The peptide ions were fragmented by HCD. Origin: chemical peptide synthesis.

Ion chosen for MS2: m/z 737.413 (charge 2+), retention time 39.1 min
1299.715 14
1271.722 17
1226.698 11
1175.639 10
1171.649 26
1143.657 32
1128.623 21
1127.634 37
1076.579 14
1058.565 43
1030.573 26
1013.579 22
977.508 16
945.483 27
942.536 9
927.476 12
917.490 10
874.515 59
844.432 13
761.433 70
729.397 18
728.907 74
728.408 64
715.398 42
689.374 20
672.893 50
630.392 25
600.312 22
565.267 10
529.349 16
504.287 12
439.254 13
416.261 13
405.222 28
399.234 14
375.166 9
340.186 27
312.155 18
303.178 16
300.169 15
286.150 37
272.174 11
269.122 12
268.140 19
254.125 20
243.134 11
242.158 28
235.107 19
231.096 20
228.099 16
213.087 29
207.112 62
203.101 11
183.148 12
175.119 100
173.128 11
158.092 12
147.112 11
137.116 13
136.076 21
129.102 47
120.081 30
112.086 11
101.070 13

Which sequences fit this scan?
{"ETVNRIMTLIQR": "confident, 99%"}

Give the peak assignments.
101.070 is Imm-Q; 112.086 is Imm-R-NH3; 158.092 is y(1)-NH3; 175.119 is y(1); 203.101 is a(2); 213.087 is b(2)-H2O; 231.096 is b(2); 286.150 is y(2)-NH3; 303.178 is y(2); 312.155 is b(3)-H2O; 399.234 is y(3)-NH3; 416.261 is y(3); 529.349 is y(4); 600.312 is b(5); 630.392 is y(5); 672.893 is y(11) 2+; 728.408 is prec-H2O 2+; 728.907 is prec-NH3 2+; 761.433 is y(6); 844.432 is b(7); 874.515 is y(7); 917.490 is a(8); 927.476 is b(8)-H2O; 945.483 is b(8); 1013.579 is y(8)-NH3; 1030.573 is a(9); 1058.565 is b(9); 1127.634 is y(9)-NH3; 1143.657 is a(10); 1171.649 is b(10); 1226.698 is y(10)-NH3; 1299.715 is b(11)

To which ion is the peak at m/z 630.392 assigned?
That peak, m/z 630.392, is y(5): the last 5 residues (TLIQR), charge 1+.

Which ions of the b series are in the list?
b2, b5, b7, b8, b9, b10 and b11.

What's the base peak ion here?
For m/z 175.119, the assignment is y(1): the last residue (R), charge 1+.

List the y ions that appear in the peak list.
y1, y2, y3, y4, y5, y6, y7 and y11.